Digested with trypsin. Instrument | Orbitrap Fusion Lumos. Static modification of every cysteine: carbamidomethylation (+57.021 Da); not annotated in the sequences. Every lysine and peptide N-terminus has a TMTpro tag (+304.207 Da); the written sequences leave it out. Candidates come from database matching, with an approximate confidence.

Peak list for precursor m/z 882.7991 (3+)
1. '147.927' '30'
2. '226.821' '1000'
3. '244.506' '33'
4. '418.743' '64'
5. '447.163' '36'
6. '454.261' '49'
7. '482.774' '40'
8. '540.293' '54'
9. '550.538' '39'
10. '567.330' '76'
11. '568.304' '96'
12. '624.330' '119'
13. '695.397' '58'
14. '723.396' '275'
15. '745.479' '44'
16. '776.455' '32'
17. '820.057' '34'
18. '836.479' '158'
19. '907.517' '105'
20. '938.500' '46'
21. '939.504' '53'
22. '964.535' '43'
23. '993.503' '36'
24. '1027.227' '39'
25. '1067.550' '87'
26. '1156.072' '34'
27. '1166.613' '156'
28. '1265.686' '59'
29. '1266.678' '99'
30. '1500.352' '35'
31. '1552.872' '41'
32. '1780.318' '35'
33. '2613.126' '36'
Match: DGFVIAGGGGM[Oxidation]VVVEELEHALAR
Certainty: 90%
Mods: oxidation on M11; Monoisotopic mass: 2645.3808 Da; Error: -2.0 ppm; Neutral mass: 2645.375 Da; Stretches of unproven order: D1-F3, G8-V12, E16-E18, H19-R23
Peak annotations: 567.330 [y5], 624.330 [b3], 695.397 [a4], 723.396 [b4], 836.479 [b5], 907.517 [b6], 938.500 [y8], 939.504 [y8+i], 964.535 [b7], 1067.550 [y9], 1166.613 [y10], 1265.686 [y11]